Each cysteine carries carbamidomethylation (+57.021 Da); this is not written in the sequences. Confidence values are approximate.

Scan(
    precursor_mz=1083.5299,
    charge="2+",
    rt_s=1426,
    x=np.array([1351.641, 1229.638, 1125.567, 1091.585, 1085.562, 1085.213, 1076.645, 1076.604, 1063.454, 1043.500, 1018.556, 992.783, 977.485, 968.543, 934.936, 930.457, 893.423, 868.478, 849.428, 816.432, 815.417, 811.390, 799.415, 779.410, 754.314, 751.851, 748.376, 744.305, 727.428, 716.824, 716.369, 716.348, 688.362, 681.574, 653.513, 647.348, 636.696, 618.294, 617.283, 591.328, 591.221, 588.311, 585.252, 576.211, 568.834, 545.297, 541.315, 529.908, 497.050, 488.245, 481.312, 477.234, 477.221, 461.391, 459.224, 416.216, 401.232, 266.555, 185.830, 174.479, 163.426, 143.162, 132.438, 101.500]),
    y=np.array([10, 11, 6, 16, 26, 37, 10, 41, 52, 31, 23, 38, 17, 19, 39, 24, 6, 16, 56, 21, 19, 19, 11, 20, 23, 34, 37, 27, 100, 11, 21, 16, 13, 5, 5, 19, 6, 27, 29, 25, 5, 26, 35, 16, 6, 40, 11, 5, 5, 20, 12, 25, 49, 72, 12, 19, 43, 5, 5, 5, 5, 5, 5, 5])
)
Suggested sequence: VTVTWEVDGTTQTTGIENSK, probability 80%
Fragment ions:
401.232: b4
459.224: y4-H2O
477.234: y4
647.348: y6
688.362: a6
716.369: b6
748.376: y7
815.417: b7
849.428: y8
930.457: b8
977.485: y9
1351.641: y13

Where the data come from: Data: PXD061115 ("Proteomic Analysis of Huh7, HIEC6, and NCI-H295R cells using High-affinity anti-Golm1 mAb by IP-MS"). The sample was prepared from Homo sapiens. Sample details: strain: NCI-H295R; treatment: control IgG pull-down; extract: immunoprecipitation. Proteins were subjected to digestion with trypsin. Data were collected on Bruker Daltonics timsTOF series.